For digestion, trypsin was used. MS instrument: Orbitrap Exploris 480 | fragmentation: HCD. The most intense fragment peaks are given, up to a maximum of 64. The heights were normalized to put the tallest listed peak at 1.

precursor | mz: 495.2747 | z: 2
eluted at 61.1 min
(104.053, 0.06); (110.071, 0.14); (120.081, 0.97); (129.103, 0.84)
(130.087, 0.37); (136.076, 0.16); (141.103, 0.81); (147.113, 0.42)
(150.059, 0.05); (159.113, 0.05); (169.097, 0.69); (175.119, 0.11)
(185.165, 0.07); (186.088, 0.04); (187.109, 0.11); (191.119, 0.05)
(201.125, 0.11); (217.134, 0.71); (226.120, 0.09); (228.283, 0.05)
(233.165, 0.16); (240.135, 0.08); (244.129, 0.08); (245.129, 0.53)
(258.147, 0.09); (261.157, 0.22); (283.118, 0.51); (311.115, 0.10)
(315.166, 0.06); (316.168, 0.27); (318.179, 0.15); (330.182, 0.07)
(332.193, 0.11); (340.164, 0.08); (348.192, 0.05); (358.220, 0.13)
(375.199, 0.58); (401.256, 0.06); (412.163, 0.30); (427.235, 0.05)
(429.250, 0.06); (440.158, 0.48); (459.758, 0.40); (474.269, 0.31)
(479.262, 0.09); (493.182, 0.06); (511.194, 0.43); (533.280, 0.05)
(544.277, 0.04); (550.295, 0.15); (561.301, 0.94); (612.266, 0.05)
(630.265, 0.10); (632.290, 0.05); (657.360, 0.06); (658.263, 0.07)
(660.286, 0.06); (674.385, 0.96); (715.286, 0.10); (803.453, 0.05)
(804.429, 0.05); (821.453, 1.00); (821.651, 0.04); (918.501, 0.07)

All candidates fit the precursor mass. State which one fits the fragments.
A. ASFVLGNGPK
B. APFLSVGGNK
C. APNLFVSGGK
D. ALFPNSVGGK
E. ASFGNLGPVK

B: APFLSVGGNK. Matches (b and y ions) = 3 for A, 13 for B, 7 for C, 7 for D and 3 for E.

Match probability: 99%
Matched peaks: imm(F) 120.08 | y1-H2O 129.10 | y1-NH3 130.09 | a2 141.10 | y1 147.11 | int(SV-CO) 159.11 | b2 169.10 | int(SV) 187.11 | int(LS) 201.13 | int(PF-CO) 217.13 | y2-NH3 244.13 | int(PF) 245.13 | y2 261.16 | b3 316.17 | y3 318.18 | int(FLS-H2O) 330.18 | int(FLS) 348.19 | y4 375.20 | a4 401.26 | b4 429.25 | y9++ 459.76 | y5 474.27 | y6-NH3 544.28 | y6 561.30 | y7-NH3 657.36 | y7 674.39 | y8-NH3 804.43 | y8 821.45 | y9 918.50